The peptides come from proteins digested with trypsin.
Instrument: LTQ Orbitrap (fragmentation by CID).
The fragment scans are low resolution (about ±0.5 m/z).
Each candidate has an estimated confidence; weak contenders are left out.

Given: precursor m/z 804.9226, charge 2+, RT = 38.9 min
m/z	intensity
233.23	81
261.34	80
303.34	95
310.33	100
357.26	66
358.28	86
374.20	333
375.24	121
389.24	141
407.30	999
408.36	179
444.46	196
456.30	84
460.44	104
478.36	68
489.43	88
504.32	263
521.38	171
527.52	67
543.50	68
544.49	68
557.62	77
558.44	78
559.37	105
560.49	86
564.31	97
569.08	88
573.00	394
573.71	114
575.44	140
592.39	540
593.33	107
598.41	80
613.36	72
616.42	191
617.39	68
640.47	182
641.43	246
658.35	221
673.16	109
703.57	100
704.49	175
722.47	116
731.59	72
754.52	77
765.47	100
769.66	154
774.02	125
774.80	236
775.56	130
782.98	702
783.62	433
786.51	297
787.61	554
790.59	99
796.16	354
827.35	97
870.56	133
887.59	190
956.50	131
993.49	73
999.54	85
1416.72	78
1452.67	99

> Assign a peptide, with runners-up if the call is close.
1) TYAEKEAAERVVSR [99%]

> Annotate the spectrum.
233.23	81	?
261.34	80	?
303.34	95	?
310.33	100	?
357.26	66	?
358.28	86	?
374.20	333	?
375.24	121	?
389.24	141	?
407.30	999	?
408.36	179	?
444.46	196	y8^2
456.30	84	?
460.44	104	y4
478.36	68	?
489.43	88	?
504.32	263	?
521.38	171	?
527.52	67	?
543.50	68	?
544.49	68	?
557.62	77	?
558.44	78	?
559.37	105	?
560.49	86	?
564.31	97	?
569.08	88	?
573.00	394	y10^2
573.71	114	?
575.44	140	b10^2 or b5-H2O
592.39	540	?
593.33	107	?
598.41	80	y5-H2O
613.36	72	?
616.42	191	y5
617.39	68	y5 13C
640.47	182	?
641.43	246	?
658.35	221	?
673.16	109	y12^2
703.57	100	?
704.49	175	b6-H2O
722.47	116	b6
731.59	72	?
754.52	77	y13^2
765.47	100	?
769.66	154	?
774.02	125	?
774.80	236	?
775.56	130	?
782.98	702	?
783.62	433	?
786.51	297	?
787.61	554	?
790.59	99	?
796.16	354	p-H2O^2
827.35	97	?
870.56	133	y8-NH3
887.59	190	y8
956.50	131	?
993.49	73	b9
999.54	85	y9-NH3
1416.72	78	b13-H2O
1452.67	99	?

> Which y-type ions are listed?
y4, y5, y8, y10, y12 and y13.